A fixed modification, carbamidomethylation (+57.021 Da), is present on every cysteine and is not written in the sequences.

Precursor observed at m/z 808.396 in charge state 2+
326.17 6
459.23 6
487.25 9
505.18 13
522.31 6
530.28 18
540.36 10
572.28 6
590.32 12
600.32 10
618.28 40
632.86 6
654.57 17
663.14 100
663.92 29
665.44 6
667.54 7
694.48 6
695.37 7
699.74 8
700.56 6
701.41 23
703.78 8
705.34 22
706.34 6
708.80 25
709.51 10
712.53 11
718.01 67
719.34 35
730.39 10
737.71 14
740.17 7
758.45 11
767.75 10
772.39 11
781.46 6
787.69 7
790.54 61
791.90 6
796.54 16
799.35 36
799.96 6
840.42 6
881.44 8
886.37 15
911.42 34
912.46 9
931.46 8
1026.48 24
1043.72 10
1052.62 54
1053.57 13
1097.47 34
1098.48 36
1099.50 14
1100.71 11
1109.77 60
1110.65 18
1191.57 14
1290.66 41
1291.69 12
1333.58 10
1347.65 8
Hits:
  SLEFLDPSKSSVGSY	99%
PTMs: none
Matched intensity: 28%
Cleavages seen: 6 of 14
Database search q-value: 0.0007
Taxon: Homo sapiens
Precursor neutral mass: 1614.777 Da
Order taken from the database: S1-L5, P7-S11
Peak assignments: y3 326.17, b4-H2O 459.23, b5-H2O 572.28, b5 590.32, b6 705.34, b6 M+1 706.34, y13^2 or b14-H2O^2 708.80, b14^2 718.01, precursor-H2O^2 799.35, y9 911.42, y9 M+1 912.46, y10 1026.48, b11 1191.57, b12 1290.66, b12 M+1 1291.69, b13 1347.65

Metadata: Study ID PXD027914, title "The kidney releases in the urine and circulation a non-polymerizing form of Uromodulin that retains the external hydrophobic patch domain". Sample from Homo sapiens. Experimental condition: method: Orbitrap Fusion Lumos, chymotrypsin digest, CID. Proteolysis: chymotrypsin. Fragmentation was carried out by CID. The fragment scans are low resolution (about ±0.5 m/z).